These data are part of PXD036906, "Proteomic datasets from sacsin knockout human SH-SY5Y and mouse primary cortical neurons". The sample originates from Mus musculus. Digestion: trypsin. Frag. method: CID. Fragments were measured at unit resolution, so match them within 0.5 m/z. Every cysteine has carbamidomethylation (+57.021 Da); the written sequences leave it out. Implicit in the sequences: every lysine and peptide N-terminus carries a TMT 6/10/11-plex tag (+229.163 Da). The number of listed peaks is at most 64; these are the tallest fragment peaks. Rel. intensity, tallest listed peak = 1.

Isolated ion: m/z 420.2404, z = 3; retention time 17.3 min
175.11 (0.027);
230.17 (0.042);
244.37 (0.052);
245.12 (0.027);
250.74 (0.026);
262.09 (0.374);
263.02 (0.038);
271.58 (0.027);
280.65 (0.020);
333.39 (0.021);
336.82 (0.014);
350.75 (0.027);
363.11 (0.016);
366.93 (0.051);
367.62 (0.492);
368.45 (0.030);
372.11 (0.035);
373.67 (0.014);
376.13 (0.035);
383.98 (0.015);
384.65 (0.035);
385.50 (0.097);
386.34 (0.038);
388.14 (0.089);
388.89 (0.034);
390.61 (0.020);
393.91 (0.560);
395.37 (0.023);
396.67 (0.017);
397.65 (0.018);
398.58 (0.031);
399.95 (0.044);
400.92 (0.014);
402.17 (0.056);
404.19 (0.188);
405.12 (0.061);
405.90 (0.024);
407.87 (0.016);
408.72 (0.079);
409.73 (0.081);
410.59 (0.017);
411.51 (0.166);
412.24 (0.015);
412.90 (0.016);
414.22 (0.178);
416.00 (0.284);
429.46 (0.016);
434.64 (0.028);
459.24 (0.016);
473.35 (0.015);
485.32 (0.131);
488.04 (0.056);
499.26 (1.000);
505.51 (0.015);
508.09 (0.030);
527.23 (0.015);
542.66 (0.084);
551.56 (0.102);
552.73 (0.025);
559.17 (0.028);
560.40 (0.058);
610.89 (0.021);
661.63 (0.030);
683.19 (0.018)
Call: RNISAPESR, 95%
Modifications: only the fixed ones; Chemical formula: C49[13C]4H92N17[15N]O17; Precursor mass error: +0.1 ppm; Bond coverage: 3 of 8; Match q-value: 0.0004; Protein match: Large ribosomal subunit protein mL44 (Mrpl44, Q9CY73); Location: 248-256; Species: Mus musculus; Order not fixed by the main ion series: R1-S4, A5-E7
Fragment assignments: 175.11 y1+, 262.09 y2+, 350.75 b4++, 414.22 prec-H2O+++, 499.26 b7++, 542.66 b8++, 559.17 y5+